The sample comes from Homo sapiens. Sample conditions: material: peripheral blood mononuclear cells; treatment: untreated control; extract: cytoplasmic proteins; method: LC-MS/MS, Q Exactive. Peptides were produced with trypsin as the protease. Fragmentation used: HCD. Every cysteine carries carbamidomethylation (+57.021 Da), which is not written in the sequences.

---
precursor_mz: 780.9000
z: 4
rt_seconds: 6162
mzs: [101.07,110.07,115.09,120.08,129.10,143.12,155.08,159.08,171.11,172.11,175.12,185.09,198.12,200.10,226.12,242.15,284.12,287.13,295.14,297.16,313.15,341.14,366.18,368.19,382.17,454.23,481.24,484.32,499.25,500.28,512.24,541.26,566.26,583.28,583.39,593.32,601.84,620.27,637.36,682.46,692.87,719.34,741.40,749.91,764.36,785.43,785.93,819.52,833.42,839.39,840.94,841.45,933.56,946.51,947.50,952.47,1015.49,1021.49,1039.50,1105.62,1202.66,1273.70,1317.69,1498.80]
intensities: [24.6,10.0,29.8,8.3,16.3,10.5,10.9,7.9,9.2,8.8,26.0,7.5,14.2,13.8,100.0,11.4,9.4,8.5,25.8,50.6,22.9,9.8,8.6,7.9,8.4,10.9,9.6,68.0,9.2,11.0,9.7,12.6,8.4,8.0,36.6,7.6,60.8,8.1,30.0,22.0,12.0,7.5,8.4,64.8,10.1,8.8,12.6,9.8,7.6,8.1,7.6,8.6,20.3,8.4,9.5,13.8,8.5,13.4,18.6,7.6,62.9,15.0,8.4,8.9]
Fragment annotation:
175.12,y1 +R
484.32,y4 +PVL
583.39,y5 +V
682.46,y6 +V
819.52,y7 +H
933.56,y8 +N
1202.66,y11 +PGD
601.84,y11(2+)
1273.70,y12 +A
637.36,y12(2+)
1498.80,y14 +PQ
749.91,y14(2+)
500.28,y14(3+)
785.43,y15(2+) +A
171.11,b2 +VA
499.25,b6
839.39,b10
952.47,b11 +I
1039.50,b12 +S
593.32,y11-NH3(2+)
692.87,y13-NH3(2+)
741.40,y14-NH3(2+)
840.94,y16-NH3(2+)
297.16,b4-H2O
481.24,b6-H2O
764.36,b9-H2O
1021.49,b12-H2O
143.12,a2
155.08,internal GP
159.08,internal AS
172.11,internal AQ-CO
185.09,internal PS
198.12,internal PQ-CO
200.10,internal AQ
226.12,internal PQ
284.12,internal PGE
287.13,internal QSA
295.14,internal SPQ-H2O
313.15,internal SPQ
341.14,internal PGEG
368.19,internal AQAP
454.23,internal PGEGI
512.24,internal PQSAQ
541.26,internal PGEGIS
566.26,internal PQAPGD
583.28,internal PQSAQA
620.27,internal PGDNHV
101.07,Imm-Q
110.07,Imm-H
785.93,y15(2+) isotope
841.45,y16-NH3(2+) isotope
Best match: VASGPSPGEGISPQSAQAPQAPGDNHVVPVLR at M+1
Probability: 45%
Not ruled out: VASGPSPGEGISPQSAQ(deam)APQAPGDNHVVPVLR (25%); VASGPSPGEGISPQ(deam)SAQAPQAPGDNHVVPVLR (20%)
Species: Homo sapiens
Precursor neutral mass: 3119.571 Da (M+1 peak)